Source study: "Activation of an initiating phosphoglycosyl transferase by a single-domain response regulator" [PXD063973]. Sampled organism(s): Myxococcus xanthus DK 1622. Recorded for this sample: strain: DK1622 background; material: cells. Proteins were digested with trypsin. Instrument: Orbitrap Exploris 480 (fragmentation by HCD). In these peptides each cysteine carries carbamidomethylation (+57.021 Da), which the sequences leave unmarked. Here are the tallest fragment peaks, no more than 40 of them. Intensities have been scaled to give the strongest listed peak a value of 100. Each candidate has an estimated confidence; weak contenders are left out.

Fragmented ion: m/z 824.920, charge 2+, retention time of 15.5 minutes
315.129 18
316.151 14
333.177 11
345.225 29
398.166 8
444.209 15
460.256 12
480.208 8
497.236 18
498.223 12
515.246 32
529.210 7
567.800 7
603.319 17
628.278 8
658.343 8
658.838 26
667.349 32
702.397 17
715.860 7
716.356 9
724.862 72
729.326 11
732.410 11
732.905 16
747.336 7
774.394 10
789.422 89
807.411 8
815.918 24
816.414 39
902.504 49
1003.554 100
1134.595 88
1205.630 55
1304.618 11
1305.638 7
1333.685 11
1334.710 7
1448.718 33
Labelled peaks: 345.225 -> y3, 460.256 -> y4, 789.422 -> y7, 902.504 -> y8, 1003.554 -> y9, 1134.595 -> y10, 567.800 -> y10^2, 1205.630 -> y11, 603.319 -> y11^2, 1333.685 -> y12, 667.349 -> y12^2, 1448.718 -> y13, 724.862 -> y13^2, 774.394 -> y14^2, 316.151 -> b3, 444.209 -> b4, 515.246 -> b5, 747.336 -> b7, 1304.618 -> b12, 658.343 -> y12-H2O^2, 658.838 -> y12-NH3^2, 715.860 -> y13-H2O^2, 716.356 -> y13-NH3^2, 497.236 -> b5-H2O, 498.223 -> b5-NH3, 628.278 -> b6-H2O, 729.326 -> b7-H2O, 815.918 -> prec-H2O^2, 816.414 -> prec-NH3^2, 315.129 -> DQA internal
Proposed sequence: TVDQAMTISNKDVAR
Chance of being right: 99%
Modified residues: none; Calculated monoisotopic mass: 1647.8250 Da; Matched intensity: 90%; Bonds covered: 10 of 14; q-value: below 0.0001; Protein match: Iron-sulfur cluster assembly scaffold protein IscU (iscU, Q1D2G5); Taxon: Myxococcus xanthus